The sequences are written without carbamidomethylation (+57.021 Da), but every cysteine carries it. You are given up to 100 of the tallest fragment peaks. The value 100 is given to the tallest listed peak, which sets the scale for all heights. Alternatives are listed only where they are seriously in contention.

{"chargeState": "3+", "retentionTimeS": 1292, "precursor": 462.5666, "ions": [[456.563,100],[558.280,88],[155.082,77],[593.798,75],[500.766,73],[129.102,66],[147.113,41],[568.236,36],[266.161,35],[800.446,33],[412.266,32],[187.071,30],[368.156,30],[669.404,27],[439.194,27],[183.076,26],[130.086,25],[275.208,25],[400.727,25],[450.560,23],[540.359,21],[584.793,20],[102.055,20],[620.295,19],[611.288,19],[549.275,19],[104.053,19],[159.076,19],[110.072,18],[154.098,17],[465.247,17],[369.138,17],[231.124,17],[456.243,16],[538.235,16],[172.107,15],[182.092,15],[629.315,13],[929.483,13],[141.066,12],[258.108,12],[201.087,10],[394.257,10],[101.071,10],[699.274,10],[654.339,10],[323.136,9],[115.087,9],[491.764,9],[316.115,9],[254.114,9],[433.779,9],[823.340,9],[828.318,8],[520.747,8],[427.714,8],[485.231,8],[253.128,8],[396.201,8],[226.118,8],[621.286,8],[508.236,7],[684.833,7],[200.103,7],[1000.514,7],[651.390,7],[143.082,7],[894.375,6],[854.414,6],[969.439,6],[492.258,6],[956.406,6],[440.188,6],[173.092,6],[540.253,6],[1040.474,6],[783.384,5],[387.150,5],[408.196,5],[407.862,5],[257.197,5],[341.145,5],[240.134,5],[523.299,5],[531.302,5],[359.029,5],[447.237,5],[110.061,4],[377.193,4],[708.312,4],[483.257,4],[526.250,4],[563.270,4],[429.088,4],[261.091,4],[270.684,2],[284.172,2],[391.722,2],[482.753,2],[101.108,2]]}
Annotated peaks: 147.11 = y1, 275.21 = y2, 412.27 = y3, 540.36 = y4, 270.68 = y4++, 669.40 = y5, 800.45 = y6, 400.73 = y6++, 929.48 = y7, 465.25 = y7++, 500.77 = y8++, 558.28 = y9++, 593.80 = y10++, 396.20 = y10+++, 629.32 = y11++, 200.10 = b2, 620.30 = b11++, 129.10 = y1-H2O, 130.09 = y1-NH3, 257.20 = y2-H2O, 394.26 = y3-H2O, 651.39 = y5-H2O, 391.72 = y6-H2O++, 456.24 = y7-H2O++, 491.76 = y8-H2O++, 549.28 = y9-H2O++, 584.79 = y10-H2O++, 182.09 = b2-H2O, 183.08 = b2-NH3, 253.13 = b3-H2O, 254.11 = b3-NH3, 368.16 = b4-H2O, 369.14 = b4-NH3, 439.19 = b5-H2O, 568.24 = b6-H2O, 699.27 = b7-H2O, 828.32 = b8-H2O, 956.41 = b9-H2O, 611.29 = b11-H2O++, 101.07 = a1, 172.11 = a2, 456.56 = prec-H2O+++, 115.09 = internal AA-CO, 143.08 = internal AA, 159.08 = internal AD-CO, 173.09 = internal AE-CO, 187.07 = internal AD, 201.09 = internal AE, 258.11 = internal AAD, 261.09 = internal EM, 266.16 = internal KH, 316.12 = internal DAE, 387.15 = internal ADAE, 523.30 = internal EKHK, 101.11 = imm. K, 102.06 = imm. E, 104.05 = imm. M, 110.07 = imm. H
Assignment: QAADAEMEKHKK
Estimated probability: 99%
Close rivals: none in contention
Mods: none
Precursor mass error: +0.8 ppm
Intensity explained: 77%
Bonds covered: 11 of 11
Taxon: Homo sapiens
Measured neutral mass: 1384.678 Da
Stretches of unproven order: none

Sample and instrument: Source organism: Homo sapiens. The technique used to fragment the peptides was HCD.